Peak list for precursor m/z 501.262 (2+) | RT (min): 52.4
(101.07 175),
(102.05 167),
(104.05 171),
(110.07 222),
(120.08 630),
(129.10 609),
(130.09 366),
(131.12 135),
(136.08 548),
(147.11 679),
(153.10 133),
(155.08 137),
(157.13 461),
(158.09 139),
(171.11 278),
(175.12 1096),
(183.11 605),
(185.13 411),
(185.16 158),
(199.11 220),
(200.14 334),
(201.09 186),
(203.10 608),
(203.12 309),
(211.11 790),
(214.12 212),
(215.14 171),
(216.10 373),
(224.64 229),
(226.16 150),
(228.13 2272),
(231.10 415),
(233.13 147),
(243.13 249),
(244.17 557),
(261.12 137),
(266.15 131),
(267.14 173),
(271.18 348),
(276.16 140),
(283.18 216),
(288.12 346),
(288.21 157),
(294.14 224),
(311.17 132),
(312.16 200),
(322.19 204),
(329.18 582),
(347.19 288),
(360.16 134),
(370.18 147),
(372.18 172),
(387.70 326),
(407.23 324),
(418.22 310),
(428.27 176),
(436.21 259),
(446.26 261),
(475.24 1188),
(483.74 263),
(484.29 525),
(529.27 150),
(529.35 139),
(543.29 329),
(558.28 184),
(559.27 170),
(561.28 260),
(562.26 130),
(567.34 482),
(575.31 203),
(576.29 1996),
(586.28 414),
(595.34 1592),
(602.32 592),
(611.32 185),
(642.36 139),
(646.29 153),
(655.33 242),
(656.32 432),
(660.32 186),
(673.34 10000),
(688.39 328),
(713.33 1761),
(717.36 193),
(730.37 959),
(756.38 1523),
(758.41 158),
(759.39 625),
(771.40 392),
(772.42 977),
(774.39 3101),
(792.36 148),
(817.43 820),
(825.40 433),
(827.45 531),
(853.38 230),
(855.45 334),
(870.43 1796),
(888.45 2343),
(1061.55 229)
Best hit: LNTPTGGWR, probability 99%
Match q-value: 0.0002
From protein: Large ribosomal subunit protein uL30 (g.14469, A0A1B6GUX7)
Position in protein: 252-260
Order taken from the database: L1-N2, G7-W8
Fragment annotation:
mz,ion
175.12,y1 +R
418.22,y3 +GW
475.24,y4 +G
576.29,y5 +T
673.34,y6 +P
774.39,y7 +T
387.70,y7^2+
228.13,b2 +LN
329.18,b3 +T
158.09,y1-NH3
558.28,y5-H2O
559.27,y5-NH3
655.33,y6-H2O
656.32,y6-NH3
756.38,y7-H2O
870.43,y8-H2O
436.21,y8-NH3^2+
211.11,b2-NH3
311.17,b3-H2O
312.16,b3-NH3
200.14,a2
171.11,internal-TP-CO
199.11,internal-TP
216.10,internal-NT
Further peaks fit a co-eluting peptide: IAELEVAEK (2+), giving y1 147.11, b2 185.13, y2 276.16, y3 347.19, y4 446.26, y5 575.31, y6 688.39, y7 817.43, b8 855.45

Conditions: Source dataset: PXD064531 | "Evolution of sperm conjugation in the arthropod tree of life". Sample conditions: organism: Cuerna striata; material: spermatostyles (pooled from several males); extract: SDS-PAGE gel slice, in-gel tryptic digest; fraction: gel slice 3. Proteolytic enzyme: trypsin. The experiment used Orbitrap Fusion Lumos as its mass spectrometer.